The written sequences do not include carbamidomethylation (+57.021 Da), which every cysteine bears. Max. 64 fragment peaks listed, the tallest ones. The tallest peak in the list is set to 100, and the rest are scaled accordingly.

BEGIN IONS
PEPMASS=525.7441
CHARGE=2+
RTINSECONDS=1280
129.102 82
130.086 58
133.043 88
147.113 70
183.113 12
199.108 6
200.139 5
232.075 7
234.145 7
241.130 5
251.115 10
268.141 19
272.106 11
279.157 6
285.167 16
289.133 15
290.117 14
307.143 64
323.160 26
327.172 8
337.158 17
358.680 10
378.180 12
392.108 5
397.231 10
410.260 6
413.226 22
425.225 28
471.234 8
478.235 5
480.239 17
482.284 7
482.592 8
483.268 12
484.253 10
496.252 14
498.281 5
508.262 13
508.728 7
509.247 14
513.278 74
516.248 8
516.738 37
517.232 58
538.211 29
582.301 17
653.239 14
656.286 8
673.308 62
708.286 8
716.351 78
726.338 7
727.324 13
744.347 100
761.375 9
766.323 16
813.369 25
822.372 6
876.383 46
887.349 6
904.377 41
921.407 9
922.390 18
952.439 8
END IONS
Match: QRIDCACK, 0.99
Calculated mass: 1049.4746 Da | Mass error: -0.9 ppm | Share of listed intensity explained: 73% | Protein: Brain tumor protein-like (LOC113508404, A0A7E5X1Z5) | Species: Trichoplusia ni | Order not fixed by the main ion series: Q1-R2
Ions assigned: 147.113 y1; 307.143 y2; 378.180 y3; 538.211 y4; 653.239 y5; 766.323 y6; 285.167 b2; 513.278 b4; 673.308 b5; 337.158 b5(2+); 744.347 b6; 904.377 b7; 129.102 y1-H2O; 130.086 y1-NH3; 289.133 y2-H2O; 290.117 y2-NH3; 268.141 b2-NH3; 496.252 b4-NH3; 656.286 b5-NH3; 726.338 b6-H2O; 727.324 b6-NH3; 887.349 b7-NH3; 716.351 a6; 876.383 a7; 516.738 p-H2O(2+); 517.232 p-NH3(2+); 232.075 int(CA); 392.108 int(CAC); 133.043 C(cam) immonium

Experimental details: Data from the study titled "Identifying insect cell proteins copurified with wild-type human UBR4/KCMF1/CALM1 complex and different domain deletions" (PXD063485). Source species: Trichoplusia ni. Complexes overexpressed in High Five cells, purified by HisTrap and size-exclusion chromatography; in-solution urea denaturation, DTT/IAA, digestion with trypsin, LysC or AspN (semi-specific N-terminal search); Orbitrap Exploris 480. The sample: strain: High Five cells; material: purified recombinant human UBR4/KCMF1/CALM1 complex with copurified insect proteins; extract: HisTrap affinity and size-exclusion purification. Digestion of the proteins employed trypsin. Acquired on Orbitrap Exploris 480 with HCD.